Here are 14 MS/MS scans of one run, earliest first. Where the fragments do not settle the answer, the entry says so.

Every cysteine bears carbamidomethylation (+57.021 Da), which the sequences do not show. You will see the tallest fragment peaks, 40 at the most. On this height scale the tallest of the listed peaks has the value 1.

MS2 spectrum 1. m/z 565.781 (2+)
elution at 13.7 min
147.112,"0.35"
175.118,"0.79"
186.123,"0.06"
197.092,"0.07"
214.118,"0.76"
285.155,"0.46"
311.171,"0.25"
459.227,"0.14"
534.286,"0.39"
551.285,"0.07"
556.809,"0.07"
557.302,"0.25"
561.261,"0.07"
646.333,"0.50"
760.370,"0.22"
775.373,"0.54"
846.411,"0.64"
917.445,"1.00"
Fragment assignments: 147.112 -> y1+; 186.123 -> a2+; 197.092 -> b2-NH3+; 214.118 -> b2+; 285.155 -> b3+; 459.227 -> y9++; 646.333 -> y6+; 775.373 -> y7+; 846.411 -> y8+; 917.445 -> y9+
Call: VNAAEAGHYAK 0.90
Residues the ladder does not order: V1-N2, A6-A10

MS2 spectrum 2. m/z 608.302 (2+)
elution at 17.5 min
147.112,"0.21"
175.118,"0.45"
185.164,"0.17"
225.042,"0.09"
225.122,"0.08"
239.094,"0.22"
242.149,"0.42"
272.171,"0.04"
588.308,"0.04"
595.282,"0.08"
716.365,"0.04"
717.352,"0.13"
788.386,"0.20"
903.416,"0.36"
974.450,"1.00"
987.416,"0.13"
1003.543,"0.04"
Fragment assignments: no ion series assigned
Call: unknown

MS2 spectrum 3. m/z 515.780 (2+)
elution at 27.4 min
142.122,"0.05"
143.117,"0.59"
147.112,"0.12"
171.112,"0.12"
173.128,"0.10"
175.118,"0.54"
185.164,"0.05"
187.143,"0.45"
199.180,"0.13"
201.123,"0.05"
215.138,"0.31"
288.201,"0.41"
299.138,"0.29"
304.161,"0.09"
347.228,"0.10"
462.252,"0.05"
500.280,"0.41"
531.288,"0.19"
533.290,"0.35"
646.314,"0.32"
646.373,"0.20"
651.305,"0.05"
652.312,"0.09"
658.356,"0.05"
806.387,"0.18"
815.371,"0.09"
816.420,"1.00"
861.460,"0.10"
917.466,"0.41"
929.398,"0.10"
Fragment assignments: 143.117 -> internal-GL-CO; 171.112 -> internal-GL; 175.118 -> y1+; 187.143 -> a2+; 215.138 -> b2+; 304.161 -> y2+; 531.288 -> y4+; 646.314 -> y5+; 816.420 -> y7+; 917.466 -> y8+
Call: LTGLDVQER 0.90
Residues the ladder does not order: G3-L4, V6-Q7

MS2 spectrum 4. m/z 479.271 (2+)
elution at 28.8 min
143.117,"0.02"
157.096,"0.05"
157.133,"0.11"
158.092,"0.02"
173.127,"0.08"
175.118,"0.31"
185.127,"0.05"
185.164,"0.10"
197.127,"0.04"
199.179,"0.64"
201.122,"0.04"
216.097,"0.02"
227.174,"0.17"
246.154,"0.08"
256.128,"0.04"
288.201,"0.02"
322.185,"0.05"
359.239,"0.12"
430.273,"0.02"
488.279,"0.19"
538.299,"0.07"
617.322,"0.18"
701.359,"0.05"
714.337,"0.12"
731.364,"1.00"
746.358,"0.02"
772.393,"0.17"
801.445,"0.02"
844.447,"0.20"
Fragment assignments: 157.133 -> internal-LA-CO; 158.092 -> y1-NH3+; 175.118 -> y1+; 185.127 -> internal-LA; 199.179 -> a2+; 227.174 -> b2+; 246.154 -> y2+; 359.239 -> y3+; 488.279 -> y4+; 617.322 -> y5+; 714.337 -> y6-NH3+; 731.364 -> y6+; 844.447 -> y7+
Call: LLNEELAR 0.99
Residues the ladder does not order: none

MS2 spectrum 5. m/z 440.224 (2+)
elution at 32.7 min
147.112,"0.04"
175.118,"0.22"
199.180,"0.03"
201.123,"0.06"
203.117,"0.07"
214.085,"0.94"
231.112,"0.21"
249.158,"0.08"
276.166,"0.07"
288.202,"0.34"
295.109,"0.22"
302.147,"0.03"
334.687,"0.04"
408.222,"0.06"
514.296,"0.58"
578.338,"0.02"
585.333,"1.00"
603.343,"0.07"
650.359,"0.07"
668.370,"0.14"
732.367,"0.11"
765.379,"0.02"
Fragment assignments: 175.118 -> y1+; 231.112 -> b2-CH4SO+; 288.202 -> y2+; 295.109 -> b2+; 302.147 -> b3-CH4SO+; 408.222 -> precursor-CH4SO++; 514.296 -> y4+; 585.333 -> y5+; 668.370 -> y6-CH4SO+; 732.367 -> y6+
Call: FM[Oxidation]APELR 0.90
Residues the ladder does not order: P4-E5

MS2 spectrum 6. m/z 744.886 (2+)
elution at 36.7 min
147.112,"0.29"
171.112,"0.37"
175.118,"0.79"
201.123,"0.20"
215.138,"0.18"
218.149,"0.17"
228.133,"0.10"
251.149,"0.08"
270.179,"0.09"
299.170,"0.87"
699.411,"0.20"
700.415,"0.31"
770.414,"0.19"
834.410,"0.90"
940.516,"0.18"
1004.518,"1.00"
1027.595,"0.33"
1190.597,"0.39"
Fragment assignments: 147.112 -> y1+; 171.112 -> b2+; 201.123 -> y2-NH3+; 218.149 -> y2+; 228.133 -> internal-GLG; 299.170 -> b3+; 770.414 -> y9-CH4SO+; 834.410 -> y9+; 940.516 -> y11-CH4SO+; 1004.518 -> y11+; 1190.597 -> y12+
Call: VAQWGLGAM[Oxidation]GQGVAK 0.90
Residues the ladder does not order: V1-A2, G5-L6, G7-V13

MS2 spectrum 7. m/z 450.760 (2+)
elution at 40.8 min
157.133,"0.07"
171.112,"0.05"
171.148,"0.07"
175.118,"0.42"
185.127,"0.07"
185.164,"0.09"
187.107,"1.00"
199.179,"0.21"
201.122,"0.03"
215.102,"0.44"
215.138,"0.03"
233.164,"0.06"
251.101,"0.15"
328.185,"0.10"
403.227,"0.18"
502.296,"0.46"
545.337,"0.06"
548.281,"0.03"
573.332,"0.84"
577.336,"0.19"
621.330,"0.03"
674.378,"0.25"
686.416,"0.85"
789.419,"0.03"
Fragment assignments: 157.133 -> internal-LA-CO; 171.112 -> internal-AV; 175.118 -> y1+; 185.127 -> internal-LA; 187.107 -> a2+; 215.102 -> b2+; 328.185 -> b3+; 403.227 -> y3+; 502.296 -> y4+; 573.332 -> y5+; 686.416 -> y6+
Call: DVLAVVER 0.85; something else 0.15
Residues the ladder does not order: D1-V2, V6-E7

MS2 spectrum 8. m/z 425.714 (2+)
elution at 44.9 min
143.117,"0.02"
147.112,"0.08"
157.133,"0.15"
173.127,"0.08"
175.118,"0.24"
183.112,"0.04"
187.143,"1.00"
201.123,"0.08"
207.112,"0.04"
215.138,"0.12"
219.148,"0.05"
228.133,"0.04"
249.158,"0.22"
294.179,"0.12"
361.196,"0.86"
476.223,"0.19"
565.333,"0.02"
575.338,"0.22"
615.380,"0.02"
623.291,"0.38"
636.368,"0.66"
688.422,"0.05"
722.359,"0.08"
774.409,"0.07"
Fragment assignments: 175.118 -> y1+; 228.133 -> b3+; 361.196 -> y2+; 476.223 -> y3+; 623.291 -> y4+; 722.359 -> y5+
Call: GAVFDWR 0.90
Residues the ladder does not order: G1-A2

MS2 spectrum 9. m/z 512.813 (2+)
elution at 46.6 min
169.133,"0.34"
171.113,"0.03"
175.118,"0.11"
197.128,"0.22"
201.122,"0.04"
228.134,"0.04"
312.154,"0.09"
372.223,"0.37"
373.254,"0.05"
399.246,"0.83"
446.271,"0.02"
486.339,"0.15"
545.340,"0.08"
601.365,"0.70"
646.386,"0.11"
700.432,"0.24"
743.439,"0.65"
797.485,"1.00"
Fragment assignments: 169.133 -> internal-VP-CO; 175.118 -> y1+; 197.128 -> internal-VP; 228.134 -> b3+; 312.154 -> internal-PVD; 373.254 -> y3+; 399.246 -> y7++; 486.339 -> y4+; 601.365 -> y5+; 700.432 -> y6+; 797.485 -> y7+
Call: AGVPVDIVVR 0.98
Residues the ladder does not order: A1-V3

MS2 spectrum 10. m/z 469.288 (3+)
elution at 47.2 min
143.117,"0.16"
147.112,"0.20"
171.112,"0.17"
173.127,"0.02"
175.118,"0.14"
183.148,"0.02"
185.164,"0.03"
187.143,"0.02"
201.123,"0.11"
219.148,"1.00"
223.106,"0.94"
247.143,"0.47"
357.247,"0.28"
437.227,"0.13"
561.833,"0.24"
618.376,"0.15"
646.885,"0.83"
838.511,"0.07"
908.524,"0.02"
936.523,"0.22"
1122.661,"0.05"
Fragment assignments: 143.117 -> a2+; 147.112 -> y1+; 171.112 -> b2+; 357.247 -> y3+; 561.833 -> y10++; 618.376 -> y11++; 646.885 -> y12++; 838.511 -> y7+; 1122.661 -> y10+
Call: IGLGNIERPVPLK 0.95
Residues the ladder does not order: G4-I6, E7-V10, P11-L12

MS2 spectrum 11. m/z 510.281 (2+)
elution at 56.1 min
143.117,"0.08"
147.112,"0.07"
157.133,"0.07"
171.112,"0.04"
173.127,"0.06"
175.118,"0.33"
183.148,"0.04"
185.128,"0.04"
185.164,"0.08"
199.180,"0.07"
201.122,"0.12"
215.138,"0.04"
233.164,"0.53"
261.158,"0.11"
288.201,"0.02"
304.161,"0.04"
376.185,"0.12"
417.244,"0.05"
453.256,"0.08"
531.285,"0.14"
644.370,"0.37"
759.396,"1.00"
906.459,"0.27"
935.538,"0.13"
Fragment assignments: 175.118 -> y1+; 233.164 -> a2+; 261.158 -> b2+; 304.161 -> y2+; 376.185 -> b3+; 417.244 -> y3+; 531.285 -> y4+; 644.370 -> y5+; 759.396 -> y6+; 906.459 -> y7+
Call: LFDLNLER 0.99
Residues the ladder does not order: none

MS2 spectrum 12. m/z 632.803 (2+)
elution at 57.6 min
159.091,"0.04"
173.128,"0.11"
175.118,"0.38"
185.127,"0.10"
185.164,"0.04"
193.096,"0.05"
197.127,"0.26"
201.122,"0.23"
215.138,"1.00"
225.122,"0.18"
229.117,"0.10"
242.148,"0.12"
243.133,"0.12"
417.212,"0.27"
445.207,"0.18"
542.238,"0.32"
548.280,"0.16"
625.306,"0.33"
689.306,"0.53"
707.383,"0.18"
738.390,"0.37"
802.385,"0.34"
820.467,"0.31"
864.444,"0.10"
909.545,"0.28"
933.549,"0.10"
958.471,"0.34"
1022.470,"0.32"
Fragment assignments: 175.118 -> y1+; 215.138 -> a2+; 225.122 -> b2-H2O+; 243.133 -> b2+; 445.207 -> b4-H2O+; 542.238 -> y4+; 625.306 -> y5-CH4SO+; 689.306 -> y5+; 738.390 -> y6-CH4SO+; 802.385 -> y6+; 958.471 -> y8-CH4SO+; 1022.470 -> y8+
Call: EIGYLFGM[Oxidation]YR 0.90
Residues the ladder does not order: E1-I2, G3-Y4, G7-Y9

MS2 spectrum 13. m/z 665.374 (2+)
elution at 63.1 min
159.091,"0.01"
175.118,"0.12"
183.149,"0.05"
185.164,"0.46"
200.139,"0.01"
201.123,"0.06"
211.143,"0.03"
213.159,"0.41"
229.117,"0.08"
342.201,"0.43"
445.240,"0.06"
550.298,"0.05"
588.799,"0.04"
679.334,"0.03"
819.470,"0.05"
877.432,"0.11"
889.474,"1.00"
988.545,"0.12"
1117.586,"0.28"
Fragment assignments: 175.118 -> y1+; 183.149 -> internal-PI-CO; 185.164 -> a2+; 201.123 -> internal-VE-CO; 211.143 -> internal-PI; 213.159 -> b2+; 229.117 -> internal-VE; 342.201 -> b3+; 445.240 -> y7++; 550.298 -> y4+; 679.334 -> y5+; 889.474 -> y7+; 988.545 -> y8+; 1117.586 -> y9+
Call: IVEVPIEFVER 0.98
Residues the ladder does not order: I1-V2, P5-I6, F8-E10

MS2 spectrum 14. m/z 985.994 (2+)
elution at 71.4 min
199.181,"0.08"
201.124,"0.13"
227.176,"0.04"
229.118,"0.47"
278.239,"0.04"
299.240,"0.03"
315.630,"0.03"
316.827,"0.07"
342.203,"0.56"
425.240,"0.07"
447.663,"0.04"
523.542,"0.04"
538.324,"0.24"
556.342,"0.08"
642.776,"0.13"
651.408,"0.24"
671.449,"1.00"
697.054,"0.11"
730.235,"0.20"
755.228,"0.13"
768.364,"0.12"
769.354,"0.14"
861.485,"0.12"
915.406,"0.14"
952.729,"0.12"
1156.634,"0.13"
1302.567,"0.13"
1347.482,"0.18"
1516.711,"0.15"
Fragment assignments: 201.124 -> a2+; 229.118 -> b2+; 342.203 -> b3+; 538.324 -> b5-H2O+; 556.342 -> b5+; 1516.711 -> y13+
Call: LDLLTTHPKDEGEAEFR 0.65; something else 0.35

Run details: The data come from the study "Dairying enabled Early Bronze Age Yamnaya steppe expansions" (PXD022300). Recorded for this sample: organism: Homo sapiens; material: dental calculus (ancient). Proteolysis: trypsin. Run on Q Exactive HF.